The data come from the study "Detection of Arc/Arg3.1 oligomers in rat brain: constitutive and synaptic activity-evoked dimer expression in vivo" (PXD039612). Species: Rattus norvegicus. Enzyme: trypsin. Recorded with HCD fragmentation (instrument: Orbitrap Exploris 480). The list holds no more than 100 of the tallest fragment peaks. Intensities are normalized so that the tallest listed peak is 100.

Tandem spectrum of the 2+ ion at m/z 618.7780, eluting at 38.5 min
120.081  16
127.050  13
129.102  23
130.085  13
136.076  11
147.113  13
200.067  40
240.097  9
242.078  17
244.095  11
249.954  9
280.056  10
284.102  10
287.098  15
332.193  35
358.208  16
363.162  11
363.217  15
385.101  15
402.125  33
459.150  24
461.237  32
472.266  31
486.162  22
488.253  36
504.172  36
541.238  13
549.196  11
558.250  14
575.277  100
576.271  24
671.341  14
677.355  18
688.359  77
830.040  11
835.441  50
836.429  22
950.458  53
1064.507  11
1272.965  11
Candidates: {"[+57.0215]-DNDFINEGQK": "very low, 35%", "[+57.0215]-DNDFLNEGQK": "very low, 35%", "D[+57.0215]NDFINEGQK": "very low, 20%"}
Neutral mass: 1235.541 Da
Peaks accounted for for the leading candidate:
| m/z | ion |
|---|---|
| 120.081 | Imm-F |
| 129.102 | y1-H2O |
| 130.085 | y1-NH3 |
| 147.113 | y1 |
| 244.095 | int NE |
| 287.098 | b2 |
| 332.193 | y3 |
| 385.101 | b3-NH3 |
| 402.125 | b3 |
| 461.237 | y4 |
| 549.196 | b4 |
| 558.250 | y5-NH3 |
| 575.277 | y5 |
| 671.341 | y6-NH3 |
| 688.359 | y6 |
| 835.441 | y7 |
| 950.458 | y8 |
| 1064.507 | y9 |